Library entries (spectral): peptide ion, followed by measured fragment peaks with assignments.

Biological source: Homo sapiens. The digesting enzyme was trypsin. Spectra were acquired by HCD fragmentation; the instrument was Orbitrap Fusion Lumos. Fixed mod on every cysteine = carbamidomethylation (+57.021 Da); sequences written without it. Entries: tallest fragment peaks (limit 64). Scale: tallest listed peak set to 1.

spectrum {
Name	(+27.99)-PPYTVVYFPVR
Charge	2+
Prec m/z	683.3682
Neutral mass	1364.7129
m/z	Height	Ion
120.081	0.030	F immonium
126.055	0.027	b1
129.103	0.023
133.086	0.017
136.076	0.020	Y immonium
165.071	0.022
167.069	0.034
167.085	1.000
175.118	0.046	y1
178.305	0.027
195.113	0.069	a2
197.128	0.023	PV internal
223.107	0.105	b2
233.165	0.021
236.283	0.019
239.094	0.025
299.062	0.028
355.069	0.060
358.175	0.046	a3
359.026	0.094
371.239	0.042	y3
386.173	0.036	b3
415.045	0.026
429.087	0.138
469.209	0.157	b4-H2O
487.217	0.061	b4
518.310	0.058	y4
545.094	0.029
568.278	0.095	b5-H2O
664.507	0.179
665.494	0.044
674.855	0.028	precursor-NH3 2+
681.367	0.139	y5
687.310	0.025
780.435	0.179	y6
879.515	0.098	y7
939.538	0.023
941.504	0.033
980.558	0.085	y8
1143.624	0.037	y9
1199.635	0.026
}
Posterior probability: 85%